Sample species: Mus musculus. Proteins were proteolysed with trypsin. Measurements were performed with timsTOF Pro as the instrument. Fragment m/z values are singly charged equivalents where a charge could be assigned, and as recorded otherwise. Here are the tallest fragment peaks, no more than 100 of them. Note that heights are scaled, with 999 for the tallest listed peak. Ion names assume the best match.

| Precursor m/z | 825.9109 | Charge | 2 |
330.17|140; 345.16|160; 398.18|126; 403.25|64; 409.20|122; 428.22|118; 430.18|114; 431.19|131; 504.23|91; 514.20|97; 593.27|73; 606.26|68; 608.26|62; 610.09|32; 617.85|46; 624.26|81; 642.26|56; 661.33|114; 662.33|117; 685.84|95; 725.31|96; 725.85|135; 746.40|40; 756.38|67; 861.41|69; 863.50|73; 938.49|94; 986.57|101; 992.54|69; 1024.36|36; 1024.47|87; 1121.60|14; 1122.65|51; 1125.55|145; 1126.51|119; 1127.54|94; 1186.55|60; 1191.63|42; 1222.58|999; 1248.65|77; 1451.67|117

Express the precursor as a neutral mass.
1649.807 Da, calculated as (m/z − 1.00728) × 2.

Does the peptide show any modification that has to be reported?
Modifications to report: none.

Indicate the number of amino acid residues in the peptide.
14 residues.

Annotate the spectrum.
m/z 746.40: y6
m/z 861.41: y7
m/z 1024.47: y8
m/z 1125.55: y9
m/z 1222.58: y10
m/z 661.33: y11 2+
m/z 725.85: y12 2+
m/z 330.17: b3
m/z 504.23: y8-NH3 2+
m/z 624.26: internal PTYDF

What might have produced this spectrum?
TVEVPTYDFVTHSR
P(correct): 0.99

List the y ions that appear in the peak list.
y6, y7, y8, y9, y10, y11 and y12.